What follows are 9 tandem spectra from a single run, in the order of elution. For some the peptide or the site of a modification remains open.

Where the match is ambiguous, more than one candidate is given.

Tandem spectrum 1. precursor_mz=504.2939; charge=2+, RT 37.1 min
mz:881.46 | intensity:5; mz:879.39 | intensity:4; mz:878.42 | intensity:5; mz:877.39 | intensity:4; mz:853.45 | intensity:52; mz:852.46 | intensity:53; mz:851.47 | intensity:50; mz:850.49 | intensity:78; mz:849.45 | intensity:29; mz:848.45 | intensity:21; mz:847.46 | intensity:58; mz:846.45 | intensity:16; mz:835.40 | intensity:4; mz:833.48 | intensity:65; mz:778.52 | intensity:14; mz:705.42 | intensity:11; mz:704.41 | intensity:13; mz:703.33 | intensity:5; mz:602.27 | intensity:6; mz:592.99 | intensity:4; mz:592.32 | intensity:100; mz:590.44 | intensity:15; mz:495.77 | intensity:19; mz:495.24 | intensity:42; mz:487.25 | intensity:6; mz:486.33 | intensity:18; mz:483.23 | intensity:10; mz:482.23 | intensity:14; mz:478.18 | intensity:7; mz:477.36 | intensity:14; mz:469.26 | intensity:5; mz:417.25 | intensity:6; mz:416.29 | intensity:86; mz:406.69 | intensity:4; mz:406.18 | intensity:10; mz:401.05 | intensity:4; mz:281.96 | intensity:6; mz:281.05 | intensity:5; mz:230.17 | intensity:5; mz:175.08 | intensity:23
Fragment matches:
175.08 → y1
406.18 → b1
416.29 → y4
417.25 → y4 M+1
469.26 → y5-H2O
495.24 → precursor-H2O 2+
592.32 → b3
602.27 → y6
703.33 → b5-NH3
833.48 → b6
Likeliest peptide: [TMTpro]-TDAAGLR (40%) / [TMTpro]-TGELAGR (20%) / another sequence or form (40%)
The evidence is split between these peptides.

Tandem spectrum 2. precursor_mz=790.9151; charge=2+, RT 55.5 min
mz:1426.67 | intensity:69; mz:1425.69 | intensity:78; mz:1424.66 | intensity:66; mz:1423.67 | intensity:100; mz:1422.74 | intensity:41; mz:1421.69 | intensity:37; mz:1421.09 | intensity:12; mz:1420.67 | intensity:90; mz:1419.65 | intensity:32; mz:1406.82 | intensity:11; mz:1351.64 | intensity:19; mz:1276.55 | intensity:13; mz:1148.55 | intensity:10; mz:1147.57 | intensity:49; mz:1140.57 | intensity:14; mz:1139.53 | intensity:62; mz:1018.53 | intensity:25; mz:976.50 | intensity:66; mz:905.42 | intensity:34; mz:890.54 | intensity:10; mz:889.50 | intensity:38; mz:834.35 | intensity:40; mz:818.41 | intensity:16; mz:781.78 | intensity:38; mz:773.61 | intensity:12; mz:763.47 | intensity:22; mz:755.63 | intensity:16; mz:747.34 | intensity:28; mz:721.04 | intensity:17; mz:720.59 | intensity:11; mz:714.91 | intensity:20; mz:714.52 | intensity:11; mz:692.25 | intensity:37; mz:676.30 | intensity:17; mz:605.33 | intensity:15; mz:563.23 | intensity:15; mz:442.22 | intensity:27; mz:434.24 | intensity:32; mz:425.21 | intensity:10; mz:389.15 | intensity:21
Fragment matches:
425.21 → y4-NH3
434.24 → b1
442.22 → y4
563.23 → b2
605.33 → y5
676.30 → y6
692.25 → b3
747.34 → y7
763.47 → b4
781.78 → precursor-H2O 2+
818.41 → y8
834.35 → b5
889.50 → y9
890.54 → y9 M+1
905.42 → b6
976.50 → b7
1018.53 → y10
1139.53 → b8
1140.57 → b8 M+1
1147.57 → y11
1148.55 → y11 M+1
1406.82 → b11
Likeliest peptide: [TMTpro]-EEEAAAAYPLGR (99%)
Modified residues: a TMTpro tag on the N-terminus
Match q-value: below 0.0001
From protein: Putative short chain oxidoreductase (KY5_1079c, A0A291Q3M2)
Location: 206-217

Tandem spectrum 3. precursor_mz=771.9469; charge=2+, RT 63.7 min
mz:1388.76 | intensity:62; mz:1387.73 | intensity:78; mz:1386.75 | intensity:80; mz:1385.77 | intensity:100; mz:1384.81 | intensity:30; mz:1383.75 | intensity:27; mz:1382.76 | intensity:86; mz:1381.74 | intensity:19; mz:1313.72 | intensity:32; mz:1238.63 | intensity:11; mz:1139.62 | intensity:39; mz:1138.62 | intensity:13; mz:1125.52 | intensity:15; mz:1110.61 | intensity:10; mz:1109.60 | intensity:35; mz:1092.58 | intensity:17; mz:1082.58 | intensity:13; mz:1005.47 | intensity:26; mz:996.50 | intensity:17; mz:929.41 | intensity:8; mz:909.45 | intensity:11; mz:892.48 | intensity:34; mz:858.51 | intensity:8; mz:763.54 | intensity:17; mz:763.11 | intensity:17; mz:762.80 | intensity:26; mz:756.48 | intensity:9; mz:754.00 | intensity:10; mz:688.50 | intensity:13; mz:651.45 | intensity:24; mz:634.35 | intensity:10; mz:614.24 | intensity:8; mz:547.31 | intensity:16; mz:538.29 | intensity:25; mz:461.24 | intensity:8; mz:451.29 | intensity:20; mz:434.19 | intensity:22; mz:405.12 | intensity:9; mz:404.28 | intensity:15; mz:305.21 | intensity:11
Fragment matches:
434.19 → b1
451.29 → y1
538.29 → y2
547.31 → b2
634.35 → b3
651.45 → y3
762.80 → precursor-H2O 2+
892.48 → b5
909.45 → y5
996.50 → y6
1005.47 → b6
1092.58 → b7
1109.60 → y7
1110.61 → y7 M+1
Likeliest peptide: [TMTpro]-ELSEELSK[TMTpro] (99%)
Modified residues: a TMTpro tag on the N-terminus and a TMTpro tag on K8
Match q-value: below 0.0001
From protein: Uncharacterized protein (KY5_4970, A0A291QEJ6)
Location: 674-681

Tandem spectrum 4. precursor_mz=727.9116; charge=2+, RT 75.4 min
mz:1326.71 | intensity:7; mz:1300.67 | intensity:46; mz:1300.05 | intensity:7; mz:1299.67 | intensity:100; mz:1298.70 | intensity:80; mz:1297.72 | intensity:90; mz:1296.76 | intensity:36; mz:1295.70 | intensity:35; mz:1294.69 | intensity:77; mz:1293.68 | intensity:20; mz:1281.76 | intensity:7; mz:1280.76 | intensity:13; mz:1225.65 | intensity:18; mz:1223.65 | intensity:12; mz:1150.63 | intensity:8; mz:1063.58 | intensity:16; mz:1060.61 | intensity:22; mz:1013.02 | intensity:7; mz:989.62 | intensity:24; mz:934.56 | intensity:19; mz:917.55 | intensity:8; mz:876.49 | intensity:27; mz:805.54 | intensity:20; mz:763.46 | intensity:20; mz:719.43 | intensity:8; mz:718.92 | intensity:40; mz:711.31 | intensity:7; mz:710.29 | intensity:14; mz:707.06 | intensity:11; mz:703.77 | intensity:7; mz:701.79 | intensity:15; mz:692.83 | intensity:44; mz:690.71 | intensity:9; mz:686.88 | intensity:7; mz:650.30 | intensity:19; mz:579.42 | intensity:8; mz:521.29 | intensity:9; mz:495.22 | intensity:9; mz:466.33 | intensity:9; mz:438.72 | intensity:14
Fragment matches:
466.33 → y4
521.29 → b2
579.42 → y5
650.30 → b3
718.92 → precursor-H2O 2+
763.46 → b4
805.54 → y7
876.49 → b5
917.55 → y8-NH3
934.56 → y8
989.62 → b6
1060.61 → b7
1063.58 → y9
1223.65 → b8
1280.76 → b9
1281.76 → b9 M+1
Likeliest peptide: [TMTpro]-SEELLLAYGR (99%)
Modified residues: a TMTpro tag on the N-terminus
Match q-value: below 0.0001
From protein: Valine dehydrogenase (KY5_3884, A0A291QB91)
Location: 100-109

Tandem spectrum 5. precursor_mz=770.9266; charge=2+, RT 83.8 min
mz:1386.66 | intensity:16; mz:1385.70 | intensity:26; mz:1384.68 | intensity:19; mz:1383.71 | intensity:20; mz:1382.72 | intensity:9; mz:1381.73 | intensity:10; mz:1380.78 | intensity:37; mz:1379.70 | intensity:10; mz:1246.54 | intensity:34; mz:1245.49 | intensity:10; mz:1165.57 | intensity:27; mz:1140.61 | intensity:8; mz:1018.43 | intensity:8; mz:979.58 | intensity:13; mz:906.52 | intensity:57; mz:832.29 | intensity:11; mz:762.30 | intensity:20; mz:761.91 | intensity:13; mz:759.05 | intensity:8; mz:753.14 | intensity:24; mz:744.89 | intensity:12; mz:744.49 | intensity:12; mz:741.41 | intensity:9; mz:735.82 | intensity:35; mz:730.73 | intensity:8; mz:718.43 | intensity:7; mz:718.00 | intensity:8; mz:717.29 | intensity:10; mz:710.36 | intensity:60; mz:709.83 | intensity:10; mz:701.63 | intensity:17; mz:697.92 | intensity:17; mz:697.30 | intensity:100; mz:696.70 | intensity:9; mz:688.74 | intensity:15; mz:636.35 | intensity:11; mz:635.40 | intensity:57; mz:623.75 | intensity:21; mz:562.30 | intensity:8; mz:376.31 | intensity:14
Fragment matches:
376.31 → b1
562.30 → b2
635.40 → y5
636.35 → y5 M+1
762.30 → precursor-H2O 2+
906.52 → b6
979.58 → y9
1140.61 → b8
1165.57 → y10
Likeliest peptide: [TMTpro]-AWSAADAYLLR (90%)
Modified residues: a TMTpro tag on the N-terminus
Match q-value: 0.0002
From protein: Ribosomal RNA large subunit methyltransferase G (rlmG, A0A291Q2X9)
Location: 27-37

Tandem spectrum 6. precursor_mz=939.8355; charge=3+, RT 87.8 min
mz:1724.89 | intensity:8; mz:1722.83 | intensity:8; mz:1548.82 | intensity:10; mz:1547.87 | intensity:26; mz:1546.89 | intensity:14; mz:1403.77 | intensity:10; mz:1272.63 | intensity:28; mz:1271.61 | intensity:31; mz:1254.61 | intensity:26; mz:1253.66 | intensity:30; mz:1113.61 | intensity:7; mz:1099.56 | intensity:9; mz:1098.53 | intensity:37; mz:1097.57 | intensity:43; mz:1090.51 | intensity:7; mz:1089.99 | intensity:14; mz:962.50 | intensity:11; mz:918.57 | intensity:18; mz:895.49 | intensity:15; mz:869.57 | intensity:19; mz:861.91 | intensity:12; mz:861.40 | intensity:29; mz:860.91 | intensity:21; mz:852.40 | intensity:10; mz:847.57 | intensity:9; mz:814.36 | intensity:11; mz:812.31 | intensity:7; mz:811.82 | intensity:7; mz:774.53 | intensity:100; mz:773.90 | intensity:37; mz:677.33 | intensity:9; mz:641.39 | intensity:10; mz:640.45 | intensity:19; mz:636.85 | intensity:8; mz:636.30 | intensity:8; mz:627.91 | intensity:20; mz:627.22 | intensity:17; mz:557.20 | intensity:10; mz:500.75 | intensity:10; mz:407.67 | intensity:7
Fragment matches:
407.67 → b5 2+
500.75 → b6 2+ or y10 2+
557.20 → b7 2+
636.30 → b9 2+
640.45 → y6
641.39 → y6 M+1
677.33 → b4
773.90 → y16 2+
811.82 → b13 2+
812.31 → y8
814.36 → b5
861.40 → b14 2+
1089.99 → b19 2+
1097.57 → y11
1098.53 → y11 M+1
1113.61 → b7
1253.66 → y13
1254.61 → y13 M+1
1271.61 → b9
1272.63 → b9 M+1
1546.89 → y16
Likeliest peptide: [TMTpro]-DGEAHWLGTPPVGVPTSGDPLAALR (90%)
Modified residues: a TMTpro tag on the N-terminus
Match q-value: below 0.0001
From protein: Anthranilate synthase component 1 (trpE, A0A291Q6D3)
Location: 73-97

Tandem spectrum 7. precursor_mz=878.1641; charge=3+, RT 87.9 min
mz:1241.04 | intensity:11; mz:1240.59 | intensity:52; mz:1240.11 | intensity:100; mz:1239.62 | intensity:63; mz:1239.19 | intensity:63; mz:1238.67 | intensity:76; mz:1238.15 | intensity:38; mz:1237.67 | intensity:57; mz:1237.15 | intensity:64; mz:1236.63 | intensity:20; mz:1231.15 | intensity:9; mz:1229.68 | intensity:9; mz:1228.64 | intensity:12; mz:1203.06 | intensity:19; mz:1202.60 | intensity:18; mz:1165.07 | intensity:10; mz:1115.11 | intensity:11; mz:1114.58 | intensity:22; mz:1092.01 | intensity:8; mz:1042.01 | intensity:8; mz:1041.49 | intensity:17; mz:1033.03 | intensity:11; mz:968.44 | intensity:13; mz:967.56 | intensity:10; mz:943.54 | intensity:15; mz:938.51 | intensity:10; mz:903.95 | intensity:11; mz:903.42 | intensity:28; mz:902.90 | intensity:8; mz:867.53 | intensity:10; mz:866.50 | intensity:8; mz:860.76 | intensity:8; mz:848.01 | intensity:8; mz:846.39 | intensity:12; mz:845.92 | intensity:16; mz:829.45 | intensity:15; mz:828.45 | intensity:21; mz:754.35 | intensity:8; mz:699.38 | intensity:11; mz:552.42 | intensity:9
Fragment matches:
552.42 → y2
699.38 → y3
754.35 → b5
828.45 → y4
845.92 → b11 2+
848.01 → y9 2+
867.53 → b6
903.42 → b12 2+
938.51 → b7
943.54 → y5
967.56 → b13 2+
968.44 → y12 2+
1041.49 → b14 2+
1092.01 → b15 2+
1114.58 → y15 2+
Likeliest peptide: [TMTpro]-TYGAGLAATFK[TMTpro]DEFTK[TMTpro] (99%)
Modified residues: a TMTpro tag on the N-terminus, a TMTpro tag on K11 and a TMTpro tag on K16
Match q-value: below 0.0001
From protein: Branched-chain amino acid ABC transporter, amino acid-binding protein (KY5_1964, A0A291Q5U5)
Location: 198-213

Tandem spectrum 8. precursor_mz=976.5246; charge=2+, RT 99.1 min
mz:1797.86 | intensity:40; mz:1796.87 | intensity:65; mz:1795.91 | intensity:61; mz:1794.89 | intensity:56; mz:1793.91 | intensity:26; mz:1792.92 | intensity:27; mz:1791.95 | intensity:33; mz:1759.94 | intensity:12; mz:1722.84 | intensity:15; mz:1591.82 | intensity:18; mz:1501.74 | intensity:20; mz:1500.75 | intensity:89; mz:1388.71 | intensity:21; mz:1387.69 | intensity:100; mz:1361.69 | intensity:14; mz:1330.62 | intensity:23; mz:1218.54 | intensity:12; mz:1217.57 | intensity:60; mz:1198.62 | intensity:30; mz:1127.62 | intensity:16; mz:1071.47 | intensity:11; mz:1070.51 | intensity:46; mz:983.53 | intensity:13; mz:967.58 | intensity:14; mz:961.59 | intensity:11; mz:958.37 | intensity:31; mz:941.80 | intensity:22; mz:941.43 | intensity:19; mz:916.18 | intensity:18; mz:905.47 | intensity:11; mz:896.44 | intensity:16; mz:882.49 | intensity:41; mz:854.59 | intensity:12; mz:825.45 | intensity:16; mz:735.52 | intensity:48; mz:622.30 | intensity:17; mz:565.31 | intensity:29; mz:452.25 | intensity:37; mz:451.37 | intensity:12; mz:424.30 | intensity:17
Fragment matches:
424.30 → a1
452.25 → b1
565.31 → b2
622.30 → b3
735.52 → b4
825.45 → y7
854.59 → a5
882.49 → b5
896.44 → y8
967.58 → precursor-H2O 2+
983.53 → y9
1070.51 → y10
1071.47 → y10 M+1
1127.62 → b8
1198.62 → b9
1217.57 → y11
1218.54 → y11 M+1
1330.62 → y12
1361.69 → b10
1387.69 → y13
1388.71 → y13 M+1
1500.75 → y14
1501.74 → y14 M+1
1591.82 → b12
1759.94 → b14-H2O
Likeliest peptide: [TMTpro]-FLGLFSSAAYTESVR (99%)
Modified residues: a TMTpro tag on the N-terminus
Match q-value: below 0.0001

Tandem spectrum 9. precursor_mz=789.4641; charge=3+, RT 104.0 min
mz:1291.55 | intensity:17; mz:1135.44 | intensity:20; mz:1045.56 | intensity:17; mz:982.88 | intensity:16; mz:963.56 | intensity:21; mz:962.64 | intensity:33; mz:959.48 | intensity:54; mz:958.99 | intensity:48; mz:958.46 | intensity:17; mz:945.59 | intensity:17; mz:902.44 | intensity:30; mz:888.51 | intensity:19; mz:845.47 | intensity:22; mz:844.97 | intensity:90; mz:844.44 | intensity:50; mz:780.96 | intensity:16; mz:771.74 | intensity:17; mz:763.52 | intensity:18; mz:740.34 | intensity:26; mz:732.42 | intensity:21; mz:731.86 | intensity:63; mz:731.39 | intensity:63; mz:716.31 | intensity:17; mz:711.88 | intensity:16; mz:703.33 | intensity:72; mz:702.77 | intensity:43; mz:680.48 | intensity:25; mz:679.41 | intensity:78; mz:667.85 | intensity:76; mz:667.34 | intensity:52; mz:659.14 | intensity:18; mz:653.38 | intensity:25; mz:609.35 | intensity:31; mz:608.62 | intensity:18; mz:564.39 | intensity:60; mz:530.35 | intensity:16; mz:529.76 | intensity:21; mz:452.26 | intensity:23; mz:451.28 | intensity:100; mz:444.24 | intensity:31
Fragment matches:
451.28 → y1
452.26 → y1 M+1
529.76 → b9-H2O 2+
564.39 → y2
667.85 → b12 2+
679.41 → y3
680.48 → y3 M+1
703.33 → b13 2+
716.31 → b5-H2O
731.39 → b14 2+
844.97 → b16 2+
888.51 → y5-NH3
902.44 → b17 2+
945.59 → y6-NH3
958.99 → b18 2+
959.48 → b8-H2O
962.64 → y6
963.56 → y6 M+1
Likeliest peptide: [TMTpro]-ADGSVAATVTGVAGLLDLK[TMTpro] (60%) / another sequence or form (40%)

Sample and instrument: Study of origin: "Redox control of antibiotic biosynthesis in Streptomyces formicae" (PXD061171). Organism(s): Streptomyces formicae. The digestion used trypsin. Instrument: Orbitrap Eclipse; fragmentation: CID. Fragment m/z values are accurate only to about 0.5.